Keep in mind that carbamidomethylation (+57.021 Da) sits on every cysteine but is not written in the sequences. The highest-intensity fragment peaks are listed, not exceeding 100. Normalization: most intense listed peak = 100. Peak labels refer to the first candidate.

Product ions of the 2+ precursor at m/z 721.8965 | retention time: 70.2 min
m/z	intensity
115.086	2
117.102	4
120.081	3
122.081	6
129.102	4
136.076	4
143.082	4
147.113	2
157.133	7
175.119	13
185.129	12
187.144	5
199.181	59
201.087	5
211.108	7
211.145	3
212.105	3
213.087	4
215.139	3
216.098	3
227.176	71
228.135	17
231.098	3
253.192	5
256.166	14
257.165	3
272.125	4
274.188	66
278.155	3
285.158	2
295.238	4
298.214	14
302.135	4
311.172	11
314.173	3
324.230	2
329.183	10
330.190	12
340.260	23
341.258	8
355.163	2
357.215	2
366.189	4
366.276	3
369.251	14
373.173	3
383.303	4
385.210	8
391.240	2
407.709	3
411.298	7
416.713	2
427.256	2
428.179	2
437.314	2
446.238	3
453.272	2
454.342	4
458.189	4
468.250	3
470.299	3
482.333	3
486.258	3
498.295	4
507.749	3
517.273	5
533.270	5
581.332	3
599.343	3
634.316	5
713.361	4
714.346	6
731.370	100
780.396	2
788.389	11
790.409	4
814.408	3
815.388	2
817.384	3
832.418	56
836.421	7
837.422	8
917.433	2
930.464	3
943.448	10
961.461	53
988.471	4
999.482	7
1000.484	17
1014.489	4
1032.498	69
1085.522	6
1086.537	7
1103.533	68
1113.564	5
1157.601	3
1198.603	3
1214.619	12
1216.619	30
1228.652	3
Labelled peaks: 731.370 [y7] | 227.176 [b2] | 1032.498 [y10] | 1103.533 [y11] | 274.188 [y2] | 199.181 [a2] | 832.418 [y8] | 961.461 [y9] | 1216.619 [y12] | 340.260 [b3] | 256.166 [LAA internal] | 298.214 [LLA internal] | 369.251 [LLAA internal] | 175.119 [y1] | 185.129 [LA internal] | 943.448 [y9-H2O] | 385.210 [LAAE internal] | 157.133 [LA-CO internal] | 411.298 [b4] | 714.346 [y7-NH3] | 1085.522 [y11-H2O] | 201.087 [AE internal] | 634.316 [y6] | 533.270 [y5] | 366.189 [y7++] | 713.361 [y7-H2O] | 1014.489 [y10-H2O] | 302.135 [AET internal] | 383.303 [a4] | 458.189 [PTSGD internal] | 213.087 [ET-H2O internal] | 272.125 [AAE internal] | 143.082 [AA internal] | 454.342 [a5] | 814.408 [y8-H2O] | 257.165 [y2-NH3] | 482.333 [b5] | 231.098 [ET internal] | 373.173 [AAET internal] | 1198.603 [y12-H2O] | 507.749 [y10-H2O++] | 407.709 [y8-H2O++] | 446.238 [y4] | 815.388 [y8-NH3] | 416.713 [y8++] | 115.086 [AA-CO internal]
Rank 1: LLLAAETPTSGDVR (secure, 99%)
Modified residues: none
Chemical formula: C62H107N17O22
Monoisotopic mass: 1441.7777 Da
Precursor mass error: +0.5 ppm
Backbone bonds with an ion: 11 of 13
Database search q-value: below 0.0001
Taxon: Mycobacterium tuberculosis
Stretches of unproven order: G11-D12
Apparently also in the isolation window: VQTIYGGTTEIMK/2 at m/z 720.87, with 147.113 [y1] | 228.135 [b2] | 278.155 [y2] | 329.183 [b3] | 391.240 [y3] | 836.421 [y8] | 999.482 [y9]

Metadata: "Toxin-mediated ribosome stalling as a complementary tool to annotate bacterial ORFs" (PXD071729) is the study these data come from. The sample was taken from Mycobacterium tuberculosis H37Rv. Protease: trypsin. Instrument: Orbitrap Eclipse.